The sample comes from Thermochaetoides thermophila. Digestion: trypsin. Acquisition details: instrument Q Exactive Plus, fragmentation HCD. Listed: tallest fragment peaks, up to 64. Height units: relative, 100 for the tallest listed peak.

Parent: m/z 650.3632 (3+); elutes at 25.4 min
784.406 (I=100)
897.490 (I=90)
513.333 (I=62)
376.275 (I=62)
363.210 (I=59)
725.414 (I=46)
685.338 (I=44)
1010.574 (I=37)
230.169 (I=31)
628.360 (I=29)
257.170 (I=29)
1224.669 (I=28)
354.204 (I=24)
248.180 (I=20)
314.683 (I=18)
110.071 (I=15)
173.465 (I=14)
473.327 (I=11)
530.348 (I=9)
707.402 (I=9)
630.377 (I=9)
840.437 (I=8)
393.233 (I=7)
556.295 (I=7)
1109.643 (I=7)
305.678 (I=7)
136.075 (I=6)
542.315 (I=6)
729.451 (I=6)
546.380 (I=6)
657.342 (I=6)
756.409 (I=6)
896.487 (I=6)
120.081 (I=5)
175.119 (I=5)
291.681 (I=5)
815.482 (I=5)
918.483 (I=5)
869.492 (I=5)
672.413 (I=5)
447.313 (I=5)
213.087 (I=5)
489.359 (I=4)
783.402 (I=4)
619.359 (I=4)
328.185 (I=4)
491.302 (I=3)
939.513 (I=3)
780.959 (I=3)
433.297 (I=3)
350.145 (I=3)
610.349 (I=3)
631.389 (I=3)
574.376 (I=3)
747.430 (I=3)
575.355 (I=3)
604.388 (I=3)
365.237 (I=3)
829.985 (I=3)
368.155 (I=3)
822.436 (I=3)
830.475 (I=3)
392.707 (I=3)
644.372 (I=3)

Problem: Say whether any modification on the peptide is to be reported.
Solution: Yes. On the peptide: a TMT 6/10/11-plex tag on the N-terminus, deamidation on N10 and a TMT 6/10/11-plex tag on K12.

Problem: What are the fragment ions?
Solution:
- 376.275: y1 +K(+229.16)
- 513.333: y2 +H
- 257.170: y2++
- 628.360: y3 +N(+0.98)
- 314.683: y3++
- 725.414: y4 +P
- 363.210: y4++
- 840.437: y5 +D
- 939.513: y6 +V
- 393.233: b1 +(+229.16)-Y
- 556.295: b2 +Y
- 685.338: b3 +E
- 784.406: b4 +V
- 897.490: b5 +I
- 1010.574: b6 +L
- 1109.643: b7 +V
- 1224.669: b8 +D
- 610.349: y3-H2O
- 707.402: y4-H2O
- 822.436: y5-H2O
- 365.237: a1
- 657.342: a3
- 756.409: a4
- 869.492: a5
- 213.087: internal DP
- 328.185: internal LVD
- 350.145: internal PN(+0.98)H
- 110.071: H immonium
- 136.075: Y immonium
- 230.169: intact tag

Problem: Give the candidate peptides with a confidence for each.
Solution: (+229.16)-YYEVILVDPN(+0.98)HK(+229.16)
Est. probability: 99%

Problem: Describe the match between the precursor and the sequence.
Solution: m/z calculated: 650.3643. Resulting error: -1.7 ppm.

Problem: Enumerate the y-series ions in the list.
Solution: y1, y2, y3, y4, y5 and y6.

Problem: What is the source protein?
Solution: Ribosomal protein L15 (CTHT_0002100, G0RZ88, Chaetomium thermophilum), residues 129 to 140.